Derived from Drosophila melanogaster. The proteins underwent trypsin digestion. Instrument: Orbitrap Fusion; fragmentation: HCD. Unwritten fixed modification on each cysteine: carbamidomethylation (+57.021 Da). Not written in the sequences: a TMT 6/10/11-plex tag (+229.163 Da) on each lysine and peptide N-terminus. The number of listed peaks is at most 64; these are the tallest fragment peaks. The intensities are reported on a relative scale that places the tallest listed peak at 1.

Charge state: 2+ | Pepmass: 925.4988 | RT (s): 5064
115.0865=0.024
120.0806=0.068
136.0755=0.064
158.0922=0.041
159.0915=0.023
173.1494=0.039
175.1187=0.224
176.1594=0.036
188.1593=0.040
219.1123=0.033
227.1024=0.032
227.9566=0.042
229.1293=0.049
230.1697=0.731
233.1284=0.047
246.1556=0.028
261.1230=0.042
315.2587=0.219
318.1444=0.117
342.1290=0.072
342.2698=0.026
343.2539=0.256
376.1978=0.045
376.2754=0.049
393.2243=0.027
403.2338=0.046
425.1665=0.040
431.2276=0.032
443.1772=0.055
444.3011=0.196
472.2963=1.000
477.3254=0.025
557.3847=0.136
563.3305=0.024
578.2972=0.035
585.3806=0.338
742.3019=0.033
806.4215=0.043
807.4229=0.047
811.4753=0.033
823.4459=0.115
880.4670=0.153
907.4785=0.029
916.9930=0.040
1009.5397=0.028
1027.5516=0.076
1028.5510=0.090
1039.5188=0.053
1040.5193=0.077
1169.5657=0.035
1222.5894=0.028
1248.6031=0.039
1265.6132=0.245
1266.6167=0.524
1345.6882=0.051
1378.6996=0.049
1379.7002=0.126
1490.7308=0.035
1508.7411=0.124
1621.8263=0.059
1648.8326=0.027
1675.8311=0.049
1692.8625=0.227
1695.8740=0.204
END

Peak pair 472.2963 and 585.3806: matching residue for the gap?
The gap equals 113.0843 and corresponds to leucine or isoleucine (L/I), which has a residue mass of 113.0841.

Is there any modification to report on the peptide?
The answer is no.

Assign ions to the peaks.
  175.12 y1+
  246.16 y2+
  393.22 y3+
  563.33 y5+
  823.45 y7+
  1039.52 y9+
  1265.61 y11+
  1378.70 y12+
  343.25 b1+
  472.30 b2+
  585.38 b3+
  811.48 b5+
  1027.55 b7+
  158.09 y1-NH3+
  229.13 y2-NH3+
  376.20 y3-NH3+
  806.42 y7-NH3+
  1009.54 b7-H2O+
  315.26 a1+
  444.30 a2+
  557.38 a3+
  916.99 parent-NH3++
  219.11 int. FA
  227.10 int. PE
  233.13 int. PY-CO
  261.12 int. PY
  318.14 int. PYG
  342.13 int. PED
  431.23 int. PYGI
  443.18 int. PEDT
  578.30 int. PYGIF
  120.08 imm F
  136.08 imm Y
  230.17 whole tag
  1028.55 b7+ isotope

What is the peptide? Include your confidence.
IEIPEDTPYGIFAR
Chance of being right: 0.99
Next best: none

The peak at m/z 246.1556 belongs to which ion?
That's y2+ at m/z 246.1556, in other words the last 2 residues (AR), charge 1+.

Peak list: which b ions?
b1, b2, b3, b5 and b7.

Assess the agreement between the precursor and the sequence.
The calculated value is m/z 925.4985, and the resulting error is +0.3 ppm.

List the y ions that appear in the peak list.
y1, y2, y3, y5, y7, y9, y11 and y12.